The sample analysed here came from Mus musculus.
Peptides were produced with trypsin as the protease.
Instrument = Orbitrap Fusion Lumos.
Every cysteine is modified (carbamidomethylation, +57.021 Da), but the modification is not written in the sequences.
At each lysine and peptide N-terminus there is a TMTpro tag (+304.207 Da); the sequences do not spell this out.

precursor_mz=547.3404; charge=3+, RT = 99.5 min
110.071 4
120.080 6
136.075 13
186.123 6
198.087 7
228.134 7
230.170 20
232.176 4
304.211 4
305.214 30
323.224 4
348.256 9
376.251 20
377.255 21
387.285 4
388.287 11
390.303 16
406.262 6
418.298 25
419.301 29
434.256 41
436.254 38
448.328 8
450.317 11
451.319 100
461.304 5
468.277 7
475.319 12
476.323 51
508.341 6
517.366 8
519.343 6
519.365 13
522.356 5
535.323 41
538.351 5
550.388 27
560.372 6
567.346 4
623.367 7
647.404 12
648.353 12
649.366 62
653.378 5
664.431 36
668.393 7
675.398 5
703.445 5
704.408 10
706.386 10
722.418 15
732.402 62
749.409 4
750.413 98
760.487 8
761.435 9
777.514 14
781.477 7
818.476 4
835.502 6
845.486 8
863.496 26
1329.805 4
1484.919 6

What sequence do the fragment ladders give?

The precursor's neutral mass is 1638.999 Da, given m/z 547.3404 and charge 3+.

y ions: C-terminus first, starting mass water plus a proton (19.018):
y1 451.319: +432.301 = K(+304.21)
y2 550.388: +99.069 = V
y3 664.431: +114.043 = N
y4 777.514: +113.083 = L/I
From the last y ion to the intact peptide (MH+): 862.49 = a gap (residues unknown)

Reading from the N-terminal end, the b series starts at a proton (1.007):
b1 436.254: +435.247 = M with the terminal +304.21
b2 535.323: +99.069 = V
b3 649.366: +114.043 = N
b4 750.413: +101.047 = T
b5 863.496: +113.083 = L/I

So the match is MVNTLLNVK, and its mass works out to 1638.999 Da. The ladders do not distinguish L from I.

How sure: 99%
Peak annotations: 451.319 y1 | 750.413 b4 | 649.366 b3 | 732.402 b4-H2O | 535.323 b2 | 436.254 b1 | 664.431 y3 | 305.214 intact tag | 550.388 y2 | 863.496 b5 | 722.418 a4 | 777.514 y4 | 647.404 y3-NH3 | 845.486 b5-H2O | 760.487 y4-NH3 | 228.134 internal-LN | 835.502 a5